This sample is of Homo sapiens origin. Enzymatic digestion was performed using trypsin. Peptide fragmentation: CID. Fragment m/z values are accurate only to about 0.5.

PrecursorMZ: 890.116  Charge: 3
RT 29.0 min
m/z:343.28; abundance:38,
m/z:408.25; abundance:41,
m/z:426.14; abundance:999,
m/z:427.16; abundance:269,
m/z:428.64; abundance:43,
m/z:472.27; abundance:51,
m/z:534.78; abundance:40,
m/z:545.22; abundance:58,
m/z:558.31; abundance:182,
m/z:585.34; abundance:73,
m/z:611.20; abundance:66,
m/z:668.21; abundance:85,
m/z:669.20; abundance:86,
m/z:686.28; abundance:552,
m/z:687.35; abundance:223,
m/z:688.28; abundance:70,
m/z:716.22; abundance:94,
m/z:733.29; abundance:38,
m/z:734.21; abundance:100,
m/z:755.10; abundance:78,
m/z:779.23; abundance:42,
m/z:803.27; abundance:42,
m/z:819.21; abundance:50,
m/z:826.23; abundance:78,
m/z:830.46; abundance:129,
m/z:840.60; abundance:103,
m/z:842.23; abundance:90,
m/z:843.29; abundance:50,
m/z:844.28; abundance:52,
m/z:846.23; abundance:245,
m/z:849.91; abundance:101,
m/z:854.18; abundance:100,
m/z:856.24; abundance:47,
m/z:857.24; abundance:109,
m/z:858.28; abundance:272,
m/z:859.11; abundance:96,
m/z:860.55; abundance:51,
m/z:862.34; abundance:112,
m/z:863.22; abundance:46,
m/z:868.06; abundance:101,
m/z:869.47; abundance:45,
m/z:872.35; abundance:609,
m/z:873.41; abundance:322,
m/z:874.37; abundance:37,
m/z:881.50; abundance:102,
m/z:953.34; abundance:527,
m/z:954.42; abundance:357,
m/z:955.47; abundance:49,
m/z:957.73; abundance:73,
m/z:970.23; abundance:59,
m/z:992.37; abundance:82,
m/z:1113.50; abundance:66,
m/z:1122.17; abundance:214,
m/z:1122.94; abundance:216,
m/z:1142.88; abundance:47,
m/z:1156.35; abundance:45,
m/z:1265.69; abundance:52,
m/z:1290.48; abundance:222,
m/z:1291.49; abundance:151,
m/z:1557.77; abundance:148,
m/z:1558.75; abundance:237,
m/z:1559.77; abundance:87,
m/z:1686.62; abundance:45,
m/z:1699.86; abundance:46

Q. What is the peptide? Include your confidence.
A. [TMT6plex]-SLQQPGLPSQSC[Carbamidomethyl]SVQSSGGQPPGR - almost certain

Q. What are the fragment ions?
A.
m/z 408.25: y4-H2O+
m/z 426.14: y4+
m/z 427.16: y4+ M+1
m/z 558.31: b3+
m/z 611.20: y6+
m/z 668.21: y7+
m/z 669.20: b4-NH3+
m/z 686.28: b4+
m/z 687.35: b4+ M+1
m/z 755.10: y8+
m/z 840.60: b6+ or b14-H2O++
m/z 842.23: y9+
m/z 843.29: y9+ M+1
m/z 858.28: y17++
m/z 953.34: b7+
m/z 954.42: b7+ M+1
m/z 957.73: b16++
m/z 970.23: y10+
m/z 1122.17: b20++
m/z 1156.35: y12+
m/z 1265.69: b10+

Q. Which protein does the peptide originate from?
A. CREB-regulated transcription coactivator 2 (CRTC2, Q53ET0), residues 504 to 527.